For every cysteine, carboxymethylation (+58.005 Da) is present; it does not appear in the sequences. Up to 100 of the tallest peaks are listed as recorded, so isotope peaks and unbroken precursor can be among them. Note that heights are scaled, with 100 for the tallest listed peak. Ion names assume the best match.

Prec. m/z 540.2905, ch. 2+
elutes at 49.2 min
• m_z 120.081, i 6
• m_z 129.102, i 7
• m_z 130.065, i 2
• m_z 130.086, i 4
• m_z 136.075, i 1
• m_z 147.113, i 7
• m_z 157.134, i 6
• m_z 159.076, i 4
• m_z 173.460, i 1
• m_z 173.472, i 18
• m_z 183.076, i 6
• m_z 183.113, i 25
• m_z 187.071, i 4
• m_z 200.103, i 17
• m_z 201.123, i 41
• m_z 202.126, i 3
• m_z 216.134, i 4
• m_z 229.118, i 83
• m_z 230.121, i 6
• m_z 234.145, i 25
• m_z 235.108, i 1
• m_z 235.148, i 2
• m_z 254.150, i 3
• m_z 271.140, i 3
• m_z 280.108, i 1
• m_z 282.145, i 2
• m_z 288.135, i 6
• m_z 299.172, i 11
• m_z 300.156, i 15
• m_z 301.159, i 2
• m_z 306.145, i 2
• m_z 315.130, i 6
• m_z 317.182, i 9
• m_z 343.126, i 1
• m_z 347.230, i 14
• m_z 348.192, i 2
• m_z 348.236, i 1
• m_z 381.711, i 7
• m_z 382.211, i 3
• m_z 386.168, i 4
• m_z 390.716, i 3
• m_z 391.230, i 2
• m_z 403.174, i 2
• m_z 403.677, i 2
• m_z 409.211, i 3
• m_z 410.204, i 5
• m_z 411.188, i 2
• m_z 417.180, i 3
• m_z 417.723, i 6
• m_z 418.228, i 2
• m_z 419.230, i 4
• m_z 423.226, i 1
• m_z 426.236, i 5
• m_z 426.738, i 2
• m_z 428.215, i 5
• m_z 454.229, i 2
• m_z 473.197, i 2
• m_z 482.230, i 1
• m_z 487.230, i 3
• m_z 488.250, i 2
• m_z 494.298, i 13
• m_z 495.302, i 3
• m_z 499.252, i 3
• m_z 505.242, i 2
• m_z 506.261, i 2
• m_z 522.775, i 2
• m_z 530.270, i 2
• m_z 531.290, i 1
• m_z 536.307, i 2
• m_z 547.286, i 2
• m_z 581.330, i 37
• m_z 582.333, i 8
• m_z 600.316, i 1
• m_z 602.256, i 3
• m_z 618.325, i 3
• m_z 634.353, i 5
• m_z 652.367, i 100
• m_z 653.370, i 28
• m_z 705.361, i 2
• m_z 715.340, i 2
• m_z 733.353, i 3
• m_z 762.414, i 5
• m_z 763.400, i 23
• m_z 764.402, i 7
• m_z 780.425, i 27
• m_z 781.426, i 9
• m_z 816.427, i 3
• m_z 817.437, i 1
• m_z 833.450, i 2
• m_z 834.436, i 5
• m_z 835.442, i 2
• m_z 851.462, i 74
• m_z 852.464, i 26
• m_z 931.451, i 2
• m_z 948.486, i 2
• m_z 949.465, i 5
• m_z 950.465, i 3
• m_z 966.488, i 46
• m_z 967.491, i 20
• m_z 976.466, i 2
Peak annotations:
  120.081 F immonium
  129.102 y1-H2O
  130.086 y1-NH3
  147.113 y1
  159.076 internal AS
  187.071 internal DA
  200.103 internal AQ
  201.123 a2
  202.126 a2+i
  216.134 y2-H2O
  229.118 b2
  230.121 b2+i
  234.145 y2
  235.108 internal SF
  235.148 y2+i
  271.140 internal AQA
  282.145 b3-H2O
  288.135 internal ASF-H2O
  300.156 b3
  301.159 b3+i
  306.145 internal ASF
  315.130 internal DAQ
  347.230 y3
  348.192 internal SFL
  348.236 y3+i
  381.711 y7-H2O^2
  382.211 y7-H2O^2+i
  386.168 internal DAQA
  390.716 y7^2
  410.204 b4-H2O
  411.188 b4-NH3
  417.723 y8-NH3^2
  418.228 y8-NH3^2+i
  419.230 internal ASFL
  426.236 y8^2
  426.738 y8^2+i
  428.215 b4
  482.230 b5-NH3
  494.298 y4
  495.302 y4+i
  499.252 b5
  531.290 precursor-H2O^2
  581.330 y5
  582.333 y5+i
  634.353 y6-H2O
  652.367 y6
  653.370 y6+i
  705.361 a7
  715.340 b7-H2O
  733.353 b7
  762.414 y7-H2O
  763.400 y7-NH3
  764.402 y7-NH3+i
  780.425 y7
  781.426 y7+i
  833.450 y8-H2O
  834.436 y8-NH3
  835.442 y8-NH3+i
  851.462 y8
  852.464 y8+i
  948.486 y9-H2O
  949.465 y9-NH3
  950.465 y9-NH3+i
  966.488 y9
  967.491 y9+i
Potential peptides:
#1 LDAQASFLSK (prob. 0.99)
Mods: none
Monoisotopic mass: 1078.5659 Da
Precursor mass error: +0.5 ppm
Share of listed intensity explained: 86%
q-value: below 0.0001
Stretches of unproven order: none

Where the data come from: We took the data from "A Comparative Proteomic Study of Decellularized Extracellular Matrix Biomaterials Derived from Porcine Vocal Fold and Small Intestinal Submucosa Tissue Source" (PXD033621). Organism of origin: Sus scrofa. Sample conditions: material: vocal fold; treatment: native (not decellularized). The peptides come from proteins digested with trypsin. Data acquired on Orbitrap Fusion.